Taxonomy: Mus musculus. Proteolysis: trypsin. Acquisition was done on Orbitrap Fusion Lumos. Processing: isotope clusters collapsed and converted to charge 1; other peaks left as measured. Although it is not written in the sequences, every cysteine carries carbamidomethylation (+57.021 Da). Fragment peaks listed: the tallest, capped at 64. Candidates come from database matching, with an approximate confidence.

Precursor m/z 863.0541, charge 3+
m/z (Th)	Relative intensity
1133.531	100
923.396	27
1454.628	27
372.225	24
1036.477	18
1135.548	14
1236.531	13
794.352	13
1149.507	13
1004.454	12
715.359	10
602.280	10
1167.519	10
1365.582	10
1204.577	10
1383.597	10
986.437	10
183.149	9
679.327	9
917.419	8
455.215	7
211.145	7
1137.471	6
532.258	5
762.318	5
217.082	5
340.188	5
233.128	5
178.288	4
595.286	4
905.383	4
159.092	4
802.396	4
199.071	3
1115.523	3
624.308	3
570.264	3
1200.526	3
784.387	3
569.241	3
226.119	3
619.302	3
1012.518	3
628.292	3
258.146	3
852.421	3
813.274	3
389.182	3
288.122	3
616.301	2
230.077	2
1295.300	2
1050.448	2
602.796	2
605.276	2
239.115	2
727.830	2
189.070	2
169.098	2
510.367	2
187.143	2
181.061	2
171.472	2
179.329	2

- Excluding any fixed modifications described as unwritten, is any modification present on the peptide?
  No modifications to list.

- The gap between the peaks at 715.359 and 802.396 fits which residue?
  Gap 87.037: serine (S), residue mass 87.032.

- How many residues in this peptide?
  22 amino acid residues.

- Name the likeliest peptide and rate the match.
  VSMFHLSDSYSEAPLEDFCPQK
Probability: 0.99

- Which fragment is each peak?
  m/z 1133.531: y9
m/z 923.396: y7
m/z 1454.628: b13
m/z 372.225: y3
m/z 1036.477: y8
m/z 1236.531: b11-H2O
m/z 794.352: y6
m/z 1149.507: b10-H2O
m/z 1004.454: b9
m/z 715.359: b6
m/z 602.280: b5
m/z 1167.519: b10
m/z 1365.582: b12-H2O
m/z 1204.577: y10
m/z 1383.597: b12
m/z 986.437: b9-H2O
m/z 183.149: int. PL-CO
m/z 679.327: y5
m/z 917.419: b8
m/z 455.215: int. PLED
m/z 211.145: int. PL
m/z 532.258: y4
m/z 762.318: int. PLEDFC
m/z 217.082: int. SE
m/z 340.188: int. PLE
m/z 905.383: y7-H2O
m/z 802.396: b7
m/z 199.071: int. SE-H2O
m/z 1115.523: y9-H2O
m/z 784.387: b7-H2O
m/z 226.119: int. PQ
m/z 258.146: y2-NH3
m/z 288.122: int. SEA
m/z 602.796: y10(2+)
m/z 727.830: b13(2+)
m/z 169.098: b2-H2O